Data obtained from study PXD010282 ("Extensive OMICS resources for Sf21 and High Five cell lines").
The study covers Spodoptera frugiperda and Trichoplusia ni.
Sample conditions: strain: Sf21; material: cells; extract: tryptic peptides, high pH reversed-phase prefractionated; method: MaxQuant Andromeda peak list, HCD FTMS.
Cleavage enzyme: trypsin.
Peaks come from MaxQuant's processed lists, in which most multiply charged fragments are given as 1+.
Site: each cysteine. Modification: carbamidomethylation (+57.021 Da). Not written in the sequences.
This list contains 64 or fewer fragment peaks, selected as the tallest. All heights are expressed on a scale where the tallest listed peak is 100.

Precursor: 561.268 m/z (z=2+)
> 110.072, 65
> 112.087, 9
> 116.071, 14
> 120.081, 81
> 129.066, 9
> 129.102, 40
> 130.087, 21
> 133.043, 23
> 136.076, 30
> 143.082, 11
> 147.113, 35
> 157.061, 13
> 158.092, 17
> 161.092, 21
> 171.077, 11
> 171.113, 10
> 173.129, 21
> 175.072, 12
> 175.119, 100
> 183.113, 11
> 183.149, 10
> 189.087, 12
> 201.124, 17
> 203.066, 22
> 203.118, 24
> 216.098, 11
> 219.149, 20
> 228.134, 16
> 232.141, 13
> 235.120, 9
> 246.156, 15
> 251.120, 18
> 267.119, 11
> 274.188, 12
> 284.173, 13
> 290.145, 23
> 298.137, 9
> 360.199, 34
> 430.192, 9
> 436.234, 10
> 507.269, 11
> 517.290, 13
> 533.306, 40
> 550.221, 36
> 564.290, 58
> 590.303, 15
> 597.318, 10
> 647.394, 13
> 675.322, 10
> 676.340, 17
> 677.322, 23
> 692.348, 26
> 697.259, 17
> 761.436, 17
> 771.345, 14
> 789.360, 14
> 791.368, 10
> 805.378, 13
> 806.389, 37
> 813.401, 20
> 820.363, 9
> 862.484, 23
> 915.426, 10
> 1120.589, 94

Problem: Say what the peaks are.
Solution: 175.119 y1; 677.322 y5; 133.043 immonium C(cam); 161.092 a2; 158.092 y1-NH3; 805.378 y6; 517.290 y4; 189.087 b2; 274.188 y2; 171.077 b2-H2O; 112.087 immonium R-NH3

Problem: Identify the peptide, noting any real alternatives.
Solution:
1. TSQQCGWVR: fairly confident